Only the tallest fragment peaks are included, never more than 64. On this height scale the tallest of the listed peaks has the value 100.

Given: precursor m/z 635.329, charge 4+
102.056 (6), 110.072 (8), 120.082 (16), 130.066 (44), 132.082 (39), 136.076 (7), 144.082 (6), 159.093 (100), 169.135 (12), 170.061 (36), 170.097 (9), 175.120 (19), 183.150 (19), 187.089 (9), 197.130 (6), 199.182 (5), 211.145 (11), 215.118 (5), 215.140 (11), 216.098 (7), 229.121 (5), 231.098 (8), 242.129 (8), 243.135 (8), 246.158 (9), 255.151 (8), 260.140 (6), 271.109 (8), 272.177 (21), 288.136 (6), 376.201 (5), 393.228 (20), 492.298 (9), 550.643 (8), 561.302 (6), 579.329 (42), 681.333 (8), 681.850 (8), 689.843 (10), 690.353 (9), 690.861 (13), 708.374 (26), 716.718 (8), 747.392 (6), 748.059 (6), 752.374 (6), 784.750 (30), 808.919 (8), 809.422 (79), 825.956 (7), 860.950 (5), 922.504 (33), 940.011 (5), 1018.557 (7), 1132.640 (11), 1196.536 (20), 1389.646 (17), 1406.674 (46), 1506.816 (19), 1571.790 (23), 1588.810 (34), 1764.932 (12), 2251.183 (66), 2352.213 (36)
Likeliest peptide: WTSQSALDLGVPLPIITESVFAR + a calcium ion in place of two protons (+37.947 Da) (site open)
Estimated probability: 90%
Protein match: 6-phosphogluconate dehydrogenase, NADP(+)-dependent, decarboxylating (gndA, P80859)
Position in protein: 265-287
Precursor neutral mass: 2537.287 Da
Fragment annotation: {"175.12": "y1", "246.16": "y2", "393.23": "y3", "492.30": "y4", "579.33": "y5", "708.37": "y6", "809.42": "y7", "922.50": "y8", "1132.64": "y10", "1764.93": "y16", "1018.56": "y19(2+)", "2251.18": "y21", "2352.21": "y22", "288.14": "b2", "1196.54": "b11", "1406.67": "b13", "376.20": "y3-NH3", "690.35": "y6-H2O", "1389.65": "b13-NH3", "260.14": "a2", "169.14": "VP-CO internal", "183.15": "PL-CO internal", "197.13": "VP internal", "211.15": "PL internal", "215.14": "IT internal", "216.10": "SQ internal", "231.10": "TE internal", "102.06": "Imm-E", "120.08": "Imm-F", "159.09": "Imm-W"}

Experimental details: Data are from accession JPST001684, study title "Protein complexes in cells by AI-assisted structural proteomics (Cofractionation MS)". Species: Bacillus subtilis subsp. subtilis str. 168. Recorded for this sample: strain: 168. The protease here was trypsin. Source instrument: Q Exactive.